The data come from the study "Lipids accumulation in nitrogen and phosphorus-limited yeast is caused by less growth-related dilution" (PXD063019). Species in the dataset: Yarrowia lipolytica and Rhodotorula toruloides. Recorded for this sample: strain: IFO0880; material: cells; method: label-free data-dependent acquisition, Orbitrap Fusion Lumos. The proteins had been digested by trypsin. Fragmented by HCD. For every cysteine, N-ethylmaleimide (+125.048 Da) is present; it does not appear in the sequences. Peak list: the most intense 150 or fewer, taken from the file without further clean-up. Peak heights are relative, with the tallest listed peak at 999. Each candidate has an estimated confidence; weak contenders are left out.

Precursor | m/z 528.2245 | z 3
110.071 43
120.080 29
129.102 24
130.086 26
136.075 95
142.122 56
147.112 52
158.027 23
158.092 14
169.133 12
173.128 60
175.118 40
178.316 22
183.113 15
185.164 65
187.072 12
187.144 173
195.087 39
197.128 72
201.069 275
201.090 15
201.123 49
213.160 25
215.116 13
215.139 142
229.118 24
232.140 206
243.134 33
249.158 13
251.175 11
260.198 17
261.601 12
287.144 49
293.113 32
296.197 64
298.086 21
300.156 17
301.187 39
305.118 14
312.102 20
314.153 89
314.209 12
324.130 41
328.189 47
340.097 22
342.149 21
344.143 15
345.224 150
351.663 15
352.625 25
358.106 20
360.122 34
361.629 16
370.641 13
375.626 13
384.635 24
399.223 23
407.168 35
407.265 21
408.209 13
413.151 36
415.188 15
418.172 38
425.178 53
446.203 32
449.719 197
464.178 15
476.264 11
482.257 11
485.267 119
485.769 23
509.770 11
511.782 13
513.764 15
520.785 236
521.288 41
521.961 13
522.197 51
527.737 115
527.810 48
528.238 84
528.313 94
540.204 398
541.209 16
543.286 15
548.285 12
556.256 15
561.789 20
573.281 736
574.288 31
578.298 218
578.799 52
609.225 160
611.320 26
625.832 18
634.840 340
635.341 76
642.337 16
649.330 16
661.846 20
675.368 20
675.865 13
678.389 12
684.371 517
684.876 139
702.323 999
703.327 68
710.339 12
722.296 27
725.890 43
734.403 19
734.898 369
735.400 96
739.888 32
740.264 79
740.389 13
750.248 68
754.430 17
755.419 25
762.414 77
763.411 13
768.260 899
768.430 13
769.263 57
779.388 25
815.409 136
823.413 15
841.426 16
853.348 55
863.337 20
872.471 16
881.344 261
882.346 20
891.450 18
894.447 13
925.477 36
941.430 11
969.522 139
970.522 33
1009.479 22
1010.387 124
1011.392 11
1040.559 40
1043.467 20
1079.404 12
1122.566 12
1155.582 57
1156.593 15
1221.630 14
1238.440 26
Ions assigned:
y1 +R 175.118
y2 +G 232.140
y3 +I 345.224
y4 +C 573.281
y4++ 287.144
y5 +E 702.323
y5++ 351.663
y6 +L 815.409
y6++ 408.209
y7 +C 1043.467
b2 +HG 195.087
b3 +E 324.130
b4 +T 425.178
b5 +D 540.204
b6 +C 768.260
b6++ 384.635
b7 +L 881.344
b8 +E 1010.387
b9 +C 1238.440
y1-NH3 158.092
y2-NH3 215.116
y4-NH3 556.256
b4-H2O 407.168
b5-H2O 522.197
b5-H2O++ 261.601
b6-H2O 750.248
b6-H2O++ 375.626
b7-H2O 863.337
a6 740.264
a7 853.348
internal GE 187.072
internal LE-CO 215.139
internal LE 243.134
internal CL-CO 314.153
internal EC-H2O 340.097
internal CL 342.149
internal EC 358.106
imm(H) 110.071
b5 13C 541.209
y4 13C 574.288
y5 13C 703.327
b6 13C 769.263
b7 13C 882.346
b8 13C 1011.392
Proposed sequence: HGETDCLECIGR - 99%
Mods: only the fixed ones; Elemental formula: C64H99N19O24S2; Calculated mass: 1581.6552 Da; Precursor error: -2.2 ppm; Matched intensity: 48%; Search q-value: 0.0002; Measured neutral mass: 1581.652 Da; Residues whose order the peaks leave open: H1-G2